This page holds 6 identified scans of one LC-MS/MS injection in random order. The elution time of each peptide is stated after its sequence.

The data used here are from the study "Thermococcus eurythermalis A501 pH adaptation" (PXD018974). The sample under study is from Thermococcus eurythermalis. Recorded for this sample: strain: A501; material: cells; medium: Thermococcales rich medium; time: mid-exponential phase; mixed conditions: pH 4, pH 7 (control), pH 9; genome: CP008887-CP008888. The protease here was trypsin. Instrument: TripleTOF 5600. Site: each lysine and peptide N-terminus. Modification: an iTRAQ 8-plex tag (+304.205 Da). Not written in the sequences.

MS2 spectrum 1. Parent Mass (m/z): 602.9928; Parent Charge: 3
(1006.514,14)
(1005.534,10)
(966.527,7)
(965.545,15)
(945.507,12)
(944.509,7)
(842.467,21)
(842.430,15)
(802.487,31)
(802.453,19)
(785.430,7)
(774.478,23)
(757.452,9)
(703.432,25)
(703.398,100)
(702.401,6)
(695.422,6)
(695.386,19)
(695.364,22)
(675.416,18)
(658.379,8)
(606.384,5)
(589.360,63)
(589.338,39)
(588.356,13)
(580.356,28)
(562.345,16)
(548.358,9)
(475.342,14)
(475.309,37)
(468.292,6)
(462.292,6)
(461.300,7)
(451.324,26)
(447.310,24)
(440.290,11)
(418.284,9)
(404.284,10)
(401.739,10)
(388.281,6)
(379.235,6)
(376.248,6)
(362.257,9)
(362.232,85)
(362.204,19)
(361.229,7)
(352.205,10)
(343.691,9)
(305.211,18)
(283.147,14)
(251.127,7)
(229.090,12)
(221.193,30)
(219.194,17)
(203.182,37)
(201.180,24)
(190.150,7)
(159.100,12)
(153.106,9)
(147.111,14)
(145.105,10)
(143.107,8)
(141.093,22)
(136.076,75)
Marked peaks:
- 451.32: y1
- 580.36: y2
- 695.39: y3
- 842.47: y4
- 1005.53: y5
- 362.23: b1
- 475.31: b2
- 589.36: b3
- 703.40: b4
- 802.49: b5
- 965.55: b6
- 562.35: y2-H2O
- 785.43: b5-NH3
- 447.31: a2
- 675.42: a4
- 774.48: a5
- 229.09: NN internal
- 136.08: imm(Y)
- 305.21: tag ion
Proposed peptides:
1. GLNNVYFDEK (0.90)
Elution time: 25.7 minutes

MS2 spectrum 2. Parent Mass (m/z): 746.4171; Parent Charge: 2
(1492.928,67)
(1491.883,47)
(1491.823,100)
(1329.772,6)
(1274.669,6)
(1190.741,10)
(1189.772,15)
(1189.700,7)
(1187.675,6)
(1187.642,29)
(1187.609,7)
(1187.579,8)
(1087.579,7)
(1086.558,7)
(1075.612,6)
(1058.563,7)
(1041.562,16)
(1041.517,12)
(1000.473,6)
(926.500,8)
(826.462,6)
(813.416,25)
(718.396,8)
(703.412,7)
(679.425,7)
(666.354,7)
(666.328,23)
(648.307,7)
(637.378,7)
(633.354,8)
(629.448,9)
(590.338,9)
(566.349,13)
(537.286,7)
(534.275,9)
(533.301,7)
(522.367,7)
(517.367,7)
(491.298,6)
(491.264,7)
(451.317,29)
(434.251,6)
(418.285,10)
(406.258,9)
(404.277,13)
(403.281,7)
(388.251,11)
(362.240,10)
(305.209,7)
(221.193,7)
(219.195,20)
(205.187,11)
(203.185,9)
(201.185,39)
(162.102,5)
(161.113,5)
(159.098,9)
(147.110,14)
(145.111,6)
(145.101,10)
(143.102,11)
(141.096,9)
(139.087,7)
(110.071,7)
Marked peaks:
- 451.32: y1
- 566.35: y2
- 679.43: y3
- 1086.56: y6
- 406.26: b1
- 537.29: b2
- 666.35: b3
- 813.42: b4
- 926.50: b5
- 1041.52: b6
- 648.31: b3-H2O
- 1491.82: prec
- 305.21: tag ion
- 1087.58: y6 13C
Proposed peptides:
1. TMEFIDK (0.99)
Elution time: 24.1 minutes

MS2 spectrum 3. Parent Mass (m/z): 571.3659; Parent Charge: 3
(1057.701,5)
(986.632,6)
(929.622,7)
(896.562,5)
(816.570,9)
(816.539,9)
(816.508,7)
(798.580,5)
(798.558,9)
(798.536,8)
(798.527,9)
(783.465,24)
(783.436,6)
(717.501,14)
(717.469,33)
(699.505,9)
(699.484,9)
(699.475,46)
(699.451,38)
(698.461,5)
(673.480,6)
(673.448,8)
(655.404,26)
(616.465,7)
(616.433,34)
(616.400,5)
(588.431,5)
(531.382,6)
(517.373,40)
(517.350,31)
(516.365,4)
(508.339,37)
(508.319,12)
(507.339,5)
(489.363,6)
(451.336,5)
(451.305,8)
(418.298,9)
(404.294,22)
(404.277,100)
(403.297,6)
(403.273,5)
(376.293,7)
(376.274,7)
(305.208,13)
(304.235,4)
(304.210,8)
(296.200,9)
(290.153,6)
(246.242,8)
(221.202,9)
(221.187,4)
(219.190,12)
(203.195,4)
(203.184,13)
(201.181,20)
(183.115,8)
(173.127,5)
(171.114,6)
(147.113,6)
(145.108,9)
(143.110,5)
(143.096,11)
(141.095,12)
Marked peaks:
- 451.31: y1
- 508.34: y2
- 655.40: y3
- 783.47: y5
- 896.56: y6
- 404.28: b1
- 517.37: b2
- 616.43: b3
- 717.47: b4
- 816.54: b5
- 929.62: b6
- 986.63: b7
- 1057.70: b8
- 699.48: b4-H2O
- 798.54: b5-H2O
- 376.29: a1
- 489.36: a2
- 588.43: a3
- 171.11: IG internal
- 305.21: tag ion
Proposed peptides:
1. VLVTVIGAFGK (0.99)
Elution time: 53.3 minutes

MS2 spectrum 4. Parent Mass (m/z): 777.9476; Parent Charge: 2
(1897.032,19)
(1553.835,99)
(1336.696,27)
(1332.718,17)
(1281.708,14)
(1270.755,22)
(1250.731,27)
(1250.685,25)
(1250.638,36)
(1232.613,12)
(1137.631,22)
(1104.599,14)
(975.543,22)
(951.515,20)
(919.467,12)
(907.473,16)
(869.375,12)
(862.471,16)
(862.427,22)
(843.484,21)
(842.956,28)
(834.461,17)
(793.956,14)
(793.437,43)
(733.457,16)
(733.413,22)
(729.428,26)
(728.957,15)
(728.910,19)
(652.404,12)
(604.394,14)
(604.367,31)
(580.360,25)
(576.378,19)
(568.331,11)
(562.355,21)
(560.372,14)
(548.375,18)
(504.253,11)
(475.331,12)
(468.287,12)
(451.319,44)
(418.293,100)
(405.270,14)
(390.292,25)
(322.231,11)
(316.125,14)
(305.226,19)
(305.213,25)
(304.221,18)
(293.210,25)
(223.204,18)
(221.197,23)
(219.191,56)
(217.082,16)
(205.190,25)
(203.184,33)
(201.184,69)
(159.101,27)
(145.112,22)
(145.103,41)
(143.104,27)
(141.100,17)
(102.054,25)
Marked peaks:
- 451.32: y1
- 580.36: y2
- 951.52: y5
- 1137.63: y6
- 418.29: b1
- 604.37: b2
- 733.41: b3
- 862.47: b4
- 975.54: b5
- 1104.60: b6
- 562.36: y2-H2O
- 390.29: a1
- 576.38: a2
- 834.46: a4
- 102.05: imm(E)
- 305.21: tag ion
Proposed peptides:
1. LWEEIEK (0.99)
Elution time: 39.1 minutes

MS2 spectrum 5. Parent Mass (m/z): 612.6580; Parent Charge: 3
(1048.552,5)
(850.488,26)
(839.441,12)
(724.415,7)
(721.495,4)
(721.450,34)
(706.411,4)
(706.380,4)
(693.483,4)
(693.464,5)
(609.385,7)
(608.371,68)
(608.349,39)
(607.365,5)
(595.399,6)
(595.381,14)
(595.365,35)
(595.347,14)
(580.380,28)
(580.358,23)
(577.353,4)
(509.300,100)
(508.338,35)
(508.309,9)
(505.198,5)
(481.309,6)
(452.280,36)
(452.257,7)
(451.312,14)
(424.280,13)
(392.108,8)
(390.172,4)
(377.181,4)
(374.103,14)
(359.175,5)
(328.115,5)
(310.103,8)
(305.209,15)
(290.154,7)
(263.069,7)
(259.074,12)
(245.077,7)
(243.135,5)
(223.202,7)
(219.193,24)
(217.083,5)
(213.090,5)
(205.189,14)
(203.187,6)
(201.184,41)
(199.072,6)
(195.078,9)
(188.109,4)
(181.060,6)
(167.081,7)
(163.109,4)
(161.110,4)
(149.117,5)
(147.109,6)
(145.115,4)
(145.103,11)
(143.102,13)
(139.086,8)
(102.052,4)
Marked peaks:
- 451.31: y1
- 508.34: y2
- 595.37: y3
- 724.42: y4
- 839.44: y5
- 452.28: b1
- 509.30: b2
- 608.37: b3
- 721.45: b4
- 850.49: b5
- 577.35: y3-H2O
- 706.41: y4-H2O
- 1048.55: b7-CH4SO
- 424.28: a1
- 481.31: a2
- 580.38: a3
- 693.46: a4
- 199.07: ES-H2O internal
- 217.08: ES internal
- 243.14: LE internal
- 245.08: DE internal
- 263.07: M[+15.9949]D internal
- 374.10: EM[+15.9949]D-H2O internal
- 390.17: LEM[+15.9949] internal
- 392.11: EM[+15.9949]D internal
- 505.20: LEM[+15.9949]D internal
- 102.05: imm(E)
- 305.21: tag ion
- 609.39: b3 13C
Proposed peptides:
1. FGVLEM[+15.9949]DESGK (0.99)
Elution time: 29.4 minutes

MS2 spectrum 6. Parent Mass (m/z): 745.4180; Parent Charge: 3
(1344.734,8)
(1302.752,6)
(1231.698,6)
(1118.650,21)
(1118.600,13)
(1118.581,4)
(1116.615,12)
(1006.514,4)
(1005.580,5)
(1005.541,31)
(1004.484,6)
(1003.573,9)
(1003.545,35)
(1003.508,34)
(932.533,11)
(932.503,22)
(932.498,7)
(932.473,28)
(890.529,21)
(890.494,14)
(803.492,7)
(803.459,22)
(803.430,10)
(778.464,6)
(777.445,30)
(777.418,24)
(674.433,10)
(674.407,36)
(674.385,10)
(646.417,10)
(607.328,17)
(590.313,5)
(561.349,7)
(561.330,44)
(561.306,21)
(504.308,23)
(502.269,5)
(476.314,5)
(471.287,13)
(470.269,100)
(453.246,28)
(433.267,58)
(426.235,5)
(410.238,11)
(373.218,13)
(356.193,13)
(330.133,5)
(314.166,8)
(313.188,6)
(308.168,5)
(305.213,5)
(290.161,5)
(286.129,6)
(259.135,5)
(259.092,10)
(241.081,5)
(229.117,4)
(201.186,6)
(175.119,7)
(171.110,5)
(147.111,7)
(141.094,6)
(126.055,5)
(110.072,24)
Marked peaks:
- 175.12: y1
- 373.22: y3
- 470.27: y4
- 607.33: y5
- 777.45: y7
- 890.53: y8
- 1005.54: y9
- 1118.65: y10
- 1231.70: y11
- 1302.75: y12
- 433.27: b1
- 504.31: b2
- 561.33: b3
- 674.41: b4
- 803.46: b5
- 932.50: b6
- 1003.55: b7
- 1116.62: b8
- 1344.73: b10
- 259.14: y2-NH3
- 356.19: y3-NH3
- 453.25: y4-NH3
- 590.31: y5-NH3
- 476.31: a2
- 646.42: a4
- 171.11: GI internal
- 229.12: LD internal
- 241.08: EE-H2O internal
- 259.09: EE internal
- 308.17: GLH internal
- 314.17: EAI internal
- 330.13: EEA internal
- 110.07: imm(H)
- 305.21: tag ion
Proposed peptides:
1. QAGIEEAILDIGLHPPTR (0.99)
Elution time: 52.5 minutes